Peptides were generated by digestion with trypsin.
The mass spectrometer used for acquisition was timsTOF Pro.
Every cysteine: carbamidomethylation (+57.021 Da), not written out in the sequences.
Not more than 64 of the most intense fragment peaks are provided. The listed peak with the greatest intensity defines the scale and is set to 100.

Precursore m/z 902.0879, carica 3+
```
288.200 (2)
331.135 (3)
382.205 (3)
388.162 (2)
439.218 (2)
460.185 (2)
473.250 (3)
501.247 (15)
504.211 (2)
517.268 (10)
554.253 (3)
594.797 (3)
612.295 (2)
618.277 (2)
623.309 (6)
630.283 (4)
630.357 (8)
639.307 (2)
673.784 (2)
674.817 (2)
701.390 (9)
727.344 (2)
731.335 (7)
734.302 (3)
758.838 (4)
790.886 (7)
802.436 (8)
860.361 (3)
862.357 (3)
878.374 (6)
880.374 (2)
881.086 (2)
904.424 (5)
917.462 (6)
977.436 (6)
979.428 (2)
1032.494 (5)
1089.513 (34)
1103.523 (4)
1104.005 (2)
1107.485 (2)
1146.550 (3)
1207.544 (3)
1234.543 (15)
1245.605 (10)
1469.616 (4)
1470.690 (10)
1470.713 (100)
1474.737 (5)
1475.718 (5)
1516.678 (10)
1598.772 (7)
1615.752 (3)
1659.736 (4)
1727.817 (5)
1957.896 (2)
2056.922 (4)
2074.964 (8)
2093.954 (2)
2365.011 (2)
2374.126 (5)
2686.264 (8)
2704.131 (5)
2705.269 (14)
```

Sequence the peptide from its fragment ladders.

Neutral precursor mass: 2703.242 Da, from m/z 902.0879 at charge 3+.

y ions in order from the C-terminus, measured from water plus a proton (19.018):
y2 288.200: +269.182 = possibly L/I + R
y4 517.268: +229.068 = possibly D + N
y5 630.357: +113.089 = L/I
y6 701.390: +71.033 = A
y7 802.436: +101.046 = T
y8 917.462: +115.026 = D
y9 1032.494: +115.032 = D
y10 1089.513: +57.019 = G
y? 1245.605: +156.092 = possibly R, or G + V
y? 1470.713: +225.108 = possibly P + Q
y? 1598.772: +128.059 = Q
y? 1727.817: +129.045 = E
y? 2074.964: +347.147 = an unread stretch
y? 2374.126: +299.162 = possibly L/I + W
Between the last y ion and the whole peptide (MH+): 330.12 = an unread stretch

b-ion ladder, read starting at the N-terminus, from a single proton (1.007):
b? 388.162: +387.155 = an unread stretch
b? 501.247: +113.085 = L/I
b? 630.283: +129.036 = E
b? 731.335: +101.052 = T
b? 878.374: +147.039 = M(+15.99)
b? 977.436: +99.062 = V
b? 1234.543: +257.107 = possibly A + W, or E + Q
b? 1516.678: +282.135 = an unread stretch
b? 1615.752: +99.074 = V

Across the two ladders, b 388.162 to the complement of y 2374.126: 57.03 = G
Across the two ladders, b 1516.678 to the complement of y 1245.605: 57.03 = G

That gives [330.12 Da]GLETM(+15.99)VEQ[225.108 Da]GVGDDTAL[229.068 Da][269.182 Da]; these steps do not settle the rest. Any L could be I.

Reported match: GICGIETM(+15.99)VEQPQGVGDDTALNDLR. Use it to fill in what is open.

GIC(+57.02) accounts for the 330.12 gap (calc. 330.136).
PQ accounts for the 225.108 gap (calc. 225.111).
ND accounts for the 229.068 gap (calc. 229.070).
LR accounts for the 269.182 gap (calc. 269.185).
The whole peptide comes to 2703.248 Da, against 2703.242 measured.

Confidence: 0.99
Peak labels:
288.200	y2
382.205	int(PQGV)
388.162	b4
460.185	int(CGIE)
473.250	a5
501.247	b5
504.211	int(M(+15.99)VEQ)
517.268	y4
554.253	int(PQGVGD)
594.797	y11++
623.309	y12++
630.283	b6
630.357	y5
701.390	y6
727.344	y14-NH3++
731.335	b7
790.886	y15-H2O++
802.436	y7
860.361	b8-H2O
878.374	b8
917.462	y8
977.436	b9
1032.494	y9
1089.513	y10
1234.543	b11
1245.605	y12
1470.713	y14
1516.678	b14
1598.772	y15
1615.752	b15
1727.817	y16
2056.922	b20-H2O
2074.964	y19
2374.126	y22